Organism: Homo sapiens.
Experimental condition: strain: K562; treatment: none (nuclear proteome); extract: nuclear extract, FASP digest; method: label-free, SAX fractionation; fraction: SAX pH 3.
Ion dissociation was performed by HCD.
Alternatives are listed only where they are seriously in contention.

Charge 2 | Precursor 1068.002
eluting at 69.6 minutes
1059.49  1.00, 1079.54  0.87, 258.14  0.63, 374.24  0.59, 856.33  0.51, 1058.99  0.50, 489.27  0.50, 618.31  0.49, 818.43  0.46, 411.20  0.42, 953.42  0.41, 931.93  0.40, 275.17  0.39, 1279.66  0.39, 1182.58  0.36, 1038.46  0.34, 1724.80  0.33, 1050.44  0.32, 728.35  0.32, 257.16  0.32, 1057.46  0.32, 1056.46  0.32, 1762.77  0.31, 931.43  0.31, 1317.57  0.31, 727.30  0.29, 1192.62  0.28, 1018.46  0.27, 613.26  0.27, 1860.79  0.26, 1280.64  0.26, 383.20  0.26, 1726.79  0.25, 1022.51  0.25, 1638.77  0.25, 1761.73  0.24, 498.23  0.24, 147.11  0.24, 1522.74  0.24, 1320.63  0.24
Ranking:
1) VSSHSDNESLGGFSIEDVQK (confident)
Mods: none
Elemental formula: C89H139N25O36
Backbone bonds with an ion: 16 of 19
Taxon: Homo sapiens
Observed mass: 2133.989 Da
Order not fixed by the main ion series: G12-F13, S14-I15
Ions assigned:
- 147.11: y1
- 275.17: y2
- 374.24: y3
- 489.27: y4
- 618.31: y5
- 818.43: y7
- 1022.51: y9
- 1079.54: y10
- 1192.62: y11
- 1279.66: y12
- 1522.74: y14
- 1724.80: y16
- 931.43: y17 2+
- 1018.46: y19 2+
- 411.20: b4
- 498.23: b5
- 613.26: b6
- 727.30: b7
- 856.33: b8
- 1056.46: b10
- 1317.57: b13
- 1761.73: b17
- 1860.79: b18
- 257.16: y2-H2O
- 258.14: y2-NH3
- 1038.46: b10-H2O
- 383.20: a4
- 1058.99: prec-H2O 2+
- 1059.49: prec-NH3 2+
- 931.93: y17 2+ 13C
- 1057.46: b10 13C